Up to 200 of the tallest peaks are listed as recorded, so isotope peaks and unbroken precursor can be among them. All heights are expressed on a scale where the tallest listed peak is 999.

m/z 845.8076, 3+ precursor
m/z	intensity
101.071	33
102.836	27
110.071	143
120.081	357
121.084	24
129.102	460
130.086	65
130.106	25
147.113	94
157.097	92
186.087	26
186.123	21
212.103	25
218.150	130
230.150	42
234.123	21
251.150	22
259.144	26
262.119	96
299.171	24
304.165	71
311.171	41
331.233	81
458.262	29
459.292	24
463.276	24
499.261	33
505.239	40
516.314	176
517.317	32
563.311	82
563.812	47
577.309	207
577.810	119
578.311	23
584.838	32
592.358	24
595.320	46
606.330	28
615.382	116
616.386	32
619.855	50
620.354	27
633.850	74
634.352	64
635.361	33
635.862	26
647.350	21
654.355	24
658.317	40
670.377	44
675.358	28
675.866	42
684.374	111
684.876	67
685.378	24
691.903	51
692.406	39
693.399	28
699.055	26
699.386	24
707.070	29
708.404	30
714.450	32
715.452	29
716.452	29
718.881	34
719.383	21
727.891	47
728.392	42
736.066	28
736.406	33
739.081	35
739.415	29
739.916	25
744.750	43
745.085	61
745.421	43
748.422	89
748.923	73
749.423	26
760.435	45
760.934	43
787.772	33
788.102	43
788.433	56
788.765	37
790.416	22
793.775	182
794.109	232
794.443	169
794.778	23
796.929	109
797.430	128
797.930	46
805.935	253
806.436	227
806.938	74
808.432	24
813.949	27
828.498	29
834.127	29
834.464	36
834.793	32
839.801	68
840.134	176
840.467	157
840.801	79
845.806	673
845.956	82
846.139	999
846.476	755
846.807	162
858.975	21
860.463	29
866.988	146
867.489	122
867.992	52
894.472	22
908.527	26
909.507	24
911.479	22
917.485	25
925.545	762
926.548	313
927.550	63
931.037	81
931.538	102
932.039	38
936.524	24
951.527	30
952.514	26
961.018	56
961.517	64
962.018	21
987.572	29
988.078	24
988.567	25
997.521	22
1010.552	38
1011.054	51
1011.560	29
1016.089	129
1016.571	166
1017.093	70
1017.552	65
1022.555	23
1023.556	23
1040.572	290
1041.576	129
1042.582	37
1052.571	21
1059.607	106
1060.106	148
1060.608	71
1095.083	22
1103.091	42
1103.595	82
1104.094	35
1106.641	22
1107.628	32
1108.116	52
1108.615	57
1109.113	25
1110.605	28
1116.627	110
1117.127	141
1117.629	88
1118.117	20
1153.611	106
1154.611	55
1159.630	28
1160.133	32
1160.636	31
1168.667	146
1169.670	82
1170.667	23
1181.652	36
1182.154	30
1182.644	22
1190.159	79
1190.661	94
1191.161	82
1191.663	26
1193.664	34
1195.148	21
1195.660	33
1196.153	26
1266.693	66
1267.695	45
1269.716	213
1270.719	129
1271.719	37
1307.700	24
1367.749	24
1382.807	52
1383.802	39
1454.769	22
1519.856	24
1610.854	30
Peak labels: imm. Q = 101.071, imm. H = 110.071, imm. F = 120.081, imm. F+i = 121.084, a2 = 129.102, y1-17 = 130.086, a2+i = 130.106, y1 = 147.113, b2 = 157.097, GQ internal = 186.087, KG internal = 186.123, PN internal = 212.103, y2 = 218.150, y4^2 = 230.150, FN-28 internal = 234.123, HL internal = 251.150, FN internal = 262.119, GQL internal = 299.171, b3 = 304.165, PNV internal = 311.171, y3 = 331.233, LTKD internal = 458.262, y4 = 459.292, y9^2 = 463.276, b5 = 505.239, y5 = 516.314, y5+i = 517.317, b12^2 = 577.309, b12^2+i = 577.810, b12^2+2i = 578.311, y11^2 = 584.838, PNVVGQ internal = 595.320, y6 = 615.382, y6+i = 616.386, b13^2 = 633.850, b13^2+i = 634.352, b7-17 = 658.317, b14-17^2 = 675.866, b14^2 = 684.374, b14^2+i = 684.876, b14^2+2i = 685.378, y13^2 = 691.903, y13^2+i = 692.406, y7 = 714.450, y7+i = 715.452, y22^3 = 744.750, y22^3+i = 745.085, y22^3+2i = 745.421, b15^2 = 748.422, b15^2+i = 748.923, b15^2+2i = 749.423, y14^2 = 760.435, y14^2+i = 760.934, y23^3 = 793.775, y23^3+i = 794.109, y23^3+2i = 794.443, y23^3+3i = 794.778, b16-18^2 = 796.929, b16-18^2+i = 797.430, b16-18^2+2i = 797.930, b16^2 = 805.935, b16^2+i = 806.436, b16^2+2i = 806.938, y8 = 828.498, precursor-18^3 = 839.801, precursor-17^3 = 840.134, precursor-17^3+i = 840.467, precursor-17^3+2i = 840.801, precursor^3 = 845.806, precursor^3+i = 846.139, precursor^3+2i = 846.476, precursor^3+3i = 846.807, b9 = 860.463, y17^2 = 866.988, y17^2+i = 867.489, y17^2+2i = 867.992, y9-17 = 908.527, b18^2 = 911.479, b10 = 917.485, y9 = 925.545, y9+i = 926.548, y9+2i = 927.550, y18^2 = 931.037, y18^2+i = 931.538, y18^2+2i = 932.039, b19^2 = 961.018, b19^2+i = 961.517, b19^2+2i = 962.018, y19^2 = 987.572, y19^2+i = 988.078, b20^2 = 1010.552, b20^2+i = 1011.054, b20^2+2i = 1011.560, y20^2 = 1016.089, y10-18 = 1022.555, y10-18+i = 1023.556, y10 = 1040.572, y10+i = 1041.576, y10+2i = 1042.582, y21^2 = 1059.607, y21^2+i = 1060.106, y21^2+2i = 1060.608, b22^2 = 1103.091, b22^2+i = 1103.595, b22^2+2i = 1104.094, y22-18^2 = 1107.628, y22-17^2 = 1108.116, y22-17^2+i = 1108.615, y22-17^2+2i = 1109.113, y22^2 = 1116.627, y22^2+i = 1117.127, y22^2+2i = 1117.629, b12 = 1153.611, b12+i = 1154.611, b23^2 = 1159.630, b23^2+i = 1160.133, b23^2+2i = 1160.636, y11 = 1168.667, y11+i = 1169.670, y11+2i = 1170.667, y23-17^2 = 1181.652, y23-17^2+i = 1182.154, y23^2 = 1190.159, y23^2+i = 1190.661, y23^2+2i = 1191.161, y23^2+3i = 1191.663, b24^2 = 1195.148, b24^2+i = 1195.660, b24^2+2i = 1196.153, b13 = 1266.693, b13+i = 1267.695, y12 = 1269.716, y12+i = 1270.719, y12+2i = 1271.719, b14 = 1367.749, y13 = 1382.807, y13+i = 1383.802, y14 = 1519.856, b16 = 1610.854
Proposed sequence: GVFNSGLKGGVHLTKDPNVVGQLAK - 99%
PTMs: none | Precursor error: +1.6 ppm | Share of listed intensity explained: 87% | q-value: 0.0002 | Species: Homo sapiens

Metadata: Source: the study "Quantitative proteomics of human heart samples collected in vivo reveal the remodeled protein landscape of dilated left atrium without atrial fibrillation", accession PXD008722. Sample from Homo sapiens. Sample conditions: material: right atrium biopsy; clinical group: mitral valve regurgitation; fraction: 6. Protein cleavage by trypsin. How were the spectra acquired? On Q Exactive, using HCD.